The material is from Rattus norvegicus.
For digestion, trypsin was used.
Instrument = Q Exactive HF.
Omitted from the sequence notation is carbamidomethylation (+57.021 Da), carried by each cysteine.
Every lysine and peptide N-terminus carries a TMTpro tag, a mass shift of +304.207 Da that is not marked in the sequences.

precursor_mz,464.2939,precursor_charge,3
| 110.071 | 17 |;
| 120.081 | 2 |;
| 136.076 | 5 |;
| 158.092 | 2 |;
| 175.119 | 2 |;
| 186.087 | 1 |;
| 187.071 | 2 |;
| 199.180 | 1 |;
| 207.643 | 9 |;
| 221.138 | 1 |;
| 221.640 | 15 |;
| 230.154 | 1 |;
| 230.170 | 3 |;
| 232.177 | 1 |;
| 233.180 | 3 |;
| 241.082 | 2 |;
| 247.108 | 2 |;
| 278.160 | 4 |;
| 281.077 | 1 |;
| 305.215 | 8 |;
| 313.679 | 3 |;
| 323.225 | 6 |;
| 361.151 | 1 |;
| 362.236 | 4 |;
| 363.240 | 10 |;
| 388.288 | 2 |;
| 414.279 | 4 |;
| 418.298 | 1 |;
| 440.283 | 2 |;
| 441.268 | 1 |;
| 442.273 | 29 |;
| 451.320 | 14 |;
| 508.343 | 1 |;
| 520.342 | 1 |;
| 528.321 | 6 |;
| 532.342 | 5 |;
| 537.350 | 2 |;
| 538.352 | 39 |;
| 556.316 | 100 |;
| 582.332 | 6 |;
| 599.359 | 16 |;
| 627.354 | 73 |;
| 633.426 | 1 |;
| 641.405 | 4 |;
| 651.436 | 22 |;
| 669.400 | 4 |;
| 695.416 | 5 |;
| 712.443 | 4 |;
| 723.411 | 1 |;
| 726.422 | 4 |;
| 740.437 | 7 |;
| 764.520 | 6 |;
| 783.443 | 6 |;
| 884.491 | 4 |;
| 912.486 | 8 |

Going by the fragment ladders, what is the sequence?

Since the precursor at m/z 464.2939 has charge 3+, its neutral mass is 1389.860 Da.

y fragments, read from the C-terminus, starting with one water and one proton (19.018):
y1 451.320: +432.302 = K(+304.21)
y2 538.352: +87.032 = S
y3 651.436: +113.084 = L/I
y4 764.520: +113.084 = L/I
From: last y ion; to: whole peptide (MH+); difference: 626.35 = a stretch that the mass alone does not identify

Start at 1.007 (a proton) and follow the b series from the N-terminus:
b1 442.273: +441.266 = H with the terminal +304.21
b2 556.316: +114.043 = N
b3 627.354: +71.038 = A
b4 740.437: +113.083 = L/I
Last b -> MH+ - H2O (whole peptide): 632.42 = a stretch that the mass alone does not identify

With a calculated mass of 1389.859 Da, HNALLSK is the matched peptide. The ladders do not distinguish L from I.

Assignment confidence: 0.99
Peak assignments:
  110.071 Imm-H
  158.092 NA-CO internal
  186.087 NA internal
  221.640 b1++
  305.215 whole tag
  414.279 a1
  442.273 b1
  451.320 y1
  520.342 y2-H2O
  528.321 a2
  538.352 y2
  556.316 b2
  599.359 a3
  627.354 b3
  633.426 y3-H2O
  651.436 y3
  712.443 a4
  723.411 b4-NH3
  740.437 b4
  764.520 y4